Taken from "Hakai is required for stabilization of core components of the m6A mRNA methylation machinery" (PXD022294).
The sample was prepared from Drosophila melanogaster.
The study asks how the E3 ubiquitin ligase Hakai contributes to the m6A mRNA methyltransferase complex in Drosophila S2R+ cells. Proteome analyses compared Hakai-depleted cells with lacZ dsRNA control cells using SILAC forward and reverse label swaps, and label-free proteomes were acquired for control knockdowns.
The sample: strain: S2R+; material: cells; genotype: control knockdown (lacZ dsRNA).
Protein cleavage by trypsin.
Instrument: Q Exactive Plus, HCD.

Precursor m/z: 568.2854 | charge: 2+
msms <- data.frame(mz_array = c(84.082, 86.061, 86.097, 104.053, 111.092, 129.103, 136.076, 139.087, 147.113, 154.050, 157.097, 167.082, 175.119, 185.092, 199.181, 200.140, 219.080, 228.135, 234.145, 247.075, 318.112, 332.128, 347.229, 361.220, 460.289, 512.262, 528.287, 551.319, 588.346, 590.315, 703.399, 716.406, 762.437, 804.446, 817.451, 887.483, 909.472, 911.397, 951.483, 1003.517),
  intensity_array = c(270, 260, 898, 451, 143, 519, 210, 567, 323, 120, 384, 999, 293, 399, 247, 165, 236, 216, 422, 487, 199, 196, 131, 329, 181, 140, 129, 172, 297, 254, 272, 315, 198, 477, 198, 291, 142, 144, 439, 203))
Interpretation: [Acetyl]-AAM[Oxidation]TIEQVSK - likely
Observed mass: 1134.556 Da
Assignments: 84.082 (imm. K-NH3), 86.061 (a1), 86.097 (imm. L/I), 104.053 (imm. M), 129.103 (y1-H2O), 147.113 (y1), 157.097 (a2), 167.082 (b2-H2O), 185.092 (b2), 200.140 (int. QV-CO), 219.080 (int. AM[Oxidation]), 228.135 (int. QV), 234.145 (y2), 332.128 (b3), 590.315 (y5), 703.399 (y6), 804.446 (y7), 887.483 (y8-CH4SO), 951.483 (y8)